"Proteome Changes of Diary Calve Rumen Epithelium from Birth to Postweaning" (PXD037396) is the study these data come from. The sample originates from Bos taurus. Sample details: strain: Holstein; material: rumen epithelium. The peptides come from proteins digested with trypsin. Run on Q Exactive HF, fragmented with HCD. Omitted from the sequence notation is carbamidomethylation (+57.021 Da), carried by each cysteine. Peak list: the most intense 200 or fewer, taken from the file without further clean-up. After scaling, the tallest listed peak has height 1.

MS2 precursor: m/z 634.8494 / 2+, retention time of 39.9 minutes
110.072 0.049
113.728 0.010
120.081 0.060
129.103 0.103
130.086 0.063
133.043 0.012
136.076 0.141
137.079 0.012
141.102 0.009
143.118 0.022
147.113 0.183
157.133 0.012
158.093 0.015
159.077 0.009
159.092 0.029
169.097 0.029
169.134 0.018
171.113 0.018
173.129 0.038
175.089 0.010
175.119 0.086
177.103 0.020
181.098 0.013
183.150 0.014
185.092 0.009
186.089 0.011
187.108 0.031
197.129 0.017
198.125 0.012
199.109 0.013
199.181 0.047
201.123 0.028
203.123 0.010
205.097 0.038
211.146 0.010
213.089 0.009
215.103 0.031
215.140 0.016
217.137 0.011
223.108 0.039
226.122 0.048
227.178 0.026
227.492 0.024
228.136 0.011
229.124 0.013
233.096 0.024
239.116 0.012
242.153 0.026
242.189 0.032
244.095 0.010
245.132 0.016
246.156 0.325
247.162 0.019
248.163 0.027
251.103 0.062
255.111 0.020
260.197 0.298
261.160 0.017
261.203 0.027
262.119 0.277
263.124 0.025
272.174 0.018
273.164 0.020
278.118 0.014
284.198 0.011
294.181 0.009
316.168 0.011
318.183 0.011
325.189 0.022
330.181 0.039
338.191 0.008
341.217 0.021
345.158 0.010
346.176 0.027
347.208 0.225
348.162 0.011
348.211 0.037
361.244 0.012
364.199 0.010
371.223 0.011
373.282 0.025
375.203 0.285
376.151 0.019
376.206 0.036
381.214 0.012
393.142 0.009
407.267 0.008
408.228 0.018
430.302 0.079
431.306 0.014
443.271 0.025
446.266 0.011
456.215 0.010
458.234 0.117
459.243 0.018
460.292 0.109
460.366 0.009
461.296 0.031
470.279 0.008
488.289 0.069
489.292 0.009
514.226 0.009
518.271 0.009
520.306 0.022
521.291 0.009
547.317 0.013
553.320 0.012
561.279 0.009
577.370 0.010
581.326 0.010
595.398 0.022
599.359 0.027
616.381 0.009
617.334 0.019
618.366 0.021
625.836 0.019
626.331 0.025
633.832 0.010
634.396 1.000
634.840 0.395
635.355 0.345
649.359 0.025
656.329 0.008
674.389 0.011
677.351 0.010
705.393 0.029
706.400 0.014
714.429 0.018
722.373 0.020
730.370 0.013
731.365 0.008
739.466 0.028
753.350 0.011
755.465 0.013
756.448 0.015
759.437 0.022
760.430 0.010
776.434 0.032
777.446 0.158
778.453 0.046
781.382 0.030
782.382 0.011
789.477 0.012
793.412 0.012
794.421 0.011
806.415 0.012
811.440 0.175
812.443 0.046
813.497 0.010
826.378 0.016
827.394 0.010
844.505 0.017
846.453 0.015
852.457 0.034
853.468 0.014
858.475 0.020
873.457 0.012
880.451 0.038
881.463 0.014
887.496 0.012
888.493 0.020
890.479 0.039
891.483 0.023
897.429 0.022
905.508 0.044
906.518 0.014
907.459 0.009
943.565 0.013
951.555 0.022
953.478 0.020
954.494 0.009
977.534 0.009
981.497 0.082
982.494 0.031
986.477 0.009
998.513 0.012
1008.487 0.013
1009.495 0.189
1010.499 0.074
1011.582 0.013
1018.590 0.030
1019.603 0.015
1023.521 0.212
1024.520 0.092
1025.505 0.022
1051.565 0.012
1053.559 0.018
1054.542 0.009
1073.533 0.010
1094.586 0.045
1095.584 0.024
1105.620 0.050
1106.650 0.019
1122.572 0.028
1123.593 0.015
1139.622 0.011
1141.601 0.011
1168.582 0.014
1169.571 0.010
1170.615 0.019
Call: YSLQPVAVELK and a sodium ion in place of a proton (+21.982 Da), position not fixed by the fragments (very likely)
Observed mass: 1267.684 Da
Labelled peaks:
mz,ion
260.197,y2
1009.495,b9
147.113,y1
777.446,y7
136.076,Y immonium
129.103,y1-H2O
981.497,a9
1010.499,b9 13C
130.086,y1-NH3
251.103,b2
1105.620,y10
778.453,y7 13C
1094.586,a10
905.508,y8
223.108,a2
982.494,a9 13C
1018.590,y9
1122.572,b10
261.203,y2 13C
346.176,b3-H2O
626.331,precursor-NH3++
1095.584,a10 13C
233.096,b2-H2O
325.189,internal-QPV
759.437,y7-H2O
858.475,b8
625.836,precursor-H2O++
906.518,y8 13C
137.079,Y immonium 13C
553.320,y10++
887.496,y8-H2O
760.430,y7-NH3
581.326,y5